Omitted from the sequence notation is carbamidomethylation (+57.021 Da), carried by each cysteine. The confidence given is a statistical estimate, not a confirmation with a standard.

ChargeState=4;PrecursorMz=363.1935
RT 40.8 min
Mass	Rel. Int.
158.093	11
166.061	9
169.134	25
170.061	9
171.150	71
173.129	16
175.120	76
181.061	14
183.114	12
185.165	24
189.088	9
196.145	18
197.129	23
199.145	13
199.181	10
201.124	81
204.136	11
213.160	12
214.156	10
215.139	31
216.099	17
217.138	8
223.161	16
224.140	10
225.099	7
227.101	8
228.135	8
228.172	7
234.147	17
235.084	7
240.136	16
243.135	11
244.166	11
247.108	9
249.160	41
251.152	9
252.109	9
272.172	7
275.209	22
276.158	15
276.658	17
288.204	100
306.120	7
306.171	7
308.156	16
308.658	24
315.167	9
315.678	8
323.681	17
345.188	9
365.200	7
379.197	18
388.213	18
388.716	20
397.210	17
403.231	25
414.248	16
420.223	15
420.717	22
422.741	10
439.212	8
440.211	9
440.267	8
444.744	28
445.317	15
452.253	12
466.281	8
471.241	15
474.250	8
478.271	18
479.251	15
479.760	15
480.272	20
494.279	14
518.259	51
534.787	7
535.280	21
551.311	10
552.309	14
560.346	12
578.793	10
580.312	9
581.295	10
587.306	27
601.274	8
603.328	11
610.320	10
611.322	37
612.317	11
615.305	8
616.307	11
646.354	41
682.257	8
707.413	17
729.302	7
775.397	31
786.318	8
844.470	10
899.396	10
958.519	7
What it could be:
- YLSQNHFDGLKK [good, 90%]
Modifications: none | Formula: C66H100N18O19 | Theoretical neutral mass: 1448.7412 Da | Precursor mass error: +2.5 ppm | Measured neutral mass: 1448.745 Da | Residues the ladder does not order: Y1-L2, S3-Q4, G9-L10
Peak annotations: [(223.161, "y4^2"), (249.160, "a2"), (275.209, "y2"), (422.741, "y7^2"), (445.317, "y4"), (471.241, "y8-NH3^2"), (479.760, "y8^2"), (534.787, "y9-H2O^2"), (535.280, "y9-NH3^2"), (560.346, "y5"), (578.793, "y10-NH3^2"), (587.306, "y10^2"), (707.413, "y6"), (844.470, "y7"), (958.519, "y8")]

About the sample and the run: Sample: Bombyx mori. The peptides result from digestion with trypsin. Instrument = Orbitrap Exploris 480; fragmentation = HCD.